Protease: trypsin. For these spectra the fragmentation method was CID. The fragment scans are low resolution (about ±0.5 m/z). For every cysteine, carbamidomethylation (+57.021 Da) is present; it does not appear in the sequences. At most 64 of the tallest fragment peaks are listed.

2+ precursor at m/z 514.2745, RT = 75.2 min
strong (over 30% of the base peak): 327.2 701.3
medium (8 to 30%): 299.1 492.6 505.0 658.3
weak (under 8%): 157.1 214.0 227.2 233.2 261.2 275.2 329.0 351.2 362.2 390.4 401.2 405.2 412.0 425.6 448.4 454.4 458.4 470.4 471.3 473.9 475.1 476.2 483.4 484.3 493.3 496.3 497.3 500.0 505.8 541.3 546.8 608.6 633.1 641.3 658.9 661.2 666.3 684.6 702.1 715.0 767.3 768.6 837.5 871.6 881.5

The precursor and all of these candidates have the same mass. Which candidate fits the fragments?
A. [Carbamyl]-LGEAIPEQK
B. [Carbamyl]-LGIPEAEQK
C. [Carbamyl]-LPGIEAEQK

B fits best.

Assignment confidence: 90%
Peak assignments: [(701.3, "y6"), (327.2, "b3"), (299.1, "a3"), (505.0, "parent-H2O^2"), (214.0, "b2"), (871.6, "y8"), (275.2, "y2")]